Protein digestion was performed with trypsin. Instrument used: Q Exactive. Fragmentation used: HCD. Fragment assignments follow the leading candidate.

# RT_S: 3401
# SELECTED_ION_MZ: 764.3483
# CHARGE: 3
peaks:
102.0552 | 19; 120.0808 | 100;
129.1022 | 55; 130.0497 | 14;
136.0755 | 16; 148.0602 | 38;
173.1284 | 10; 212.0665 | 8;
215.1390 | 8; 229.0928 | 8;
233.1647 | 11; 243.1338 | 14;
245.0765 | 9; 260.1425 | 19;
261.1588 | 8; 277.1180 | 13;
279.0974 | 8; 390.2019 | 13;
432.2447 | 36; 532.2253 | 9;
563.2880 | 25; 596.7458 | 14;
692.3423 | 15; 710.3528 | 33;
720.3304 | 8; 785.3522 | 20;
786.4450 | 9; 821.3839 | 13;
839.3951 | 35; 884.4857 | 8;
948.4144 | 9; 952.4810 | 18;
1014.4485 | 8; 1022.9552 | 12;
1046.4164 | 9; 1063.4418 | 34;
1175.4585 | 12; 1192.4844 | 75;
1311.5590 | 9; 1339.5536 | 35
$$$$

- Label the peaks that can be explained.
  102.0552 (immonium E), 120.0808 (immonium F), 130.0497 (y1-H2O), 136.0755 (immonium Y), 148.0602 (y1), 212.0665 (b2-NH3), 215.1390 (internal-LE-CO), 229.0928 (b2), 233.1647 (internal-FL-CO), 243.1338 (internal-LE), 245.0765 (internal-DE), 260.1425 (internal-MK), 261.1588 (internal-FL), 277.1180 (internal-EF), 279.0974 (internal-DY), 390.2019 (internal-EFL), 432.2447 (y4), 532.2253 (b9(2+)), 563.2880 (y5), 596.7458 (b10(2+)), 692.3423 (y6-H2O), 710.3528 (y6), 785.3522 (b7), 821.3839 (y7-H2O), 839.3951 (y7), 948.4144 (b8), 952.4810 (y8), 1014.4485 (b17-NH3(2+)), 1022.9552 (b17(2+)), 1046.4164 (b9-NH3), 1063.4418 (b9), 1175.4585 (b10-NH3), 1192.4844 (b10), 1311.5590 (a11), 1339.5536 (b11)

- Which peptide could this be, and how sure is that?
  NNDGRIDYDEFLEFMKGVE
Match probability: 0.99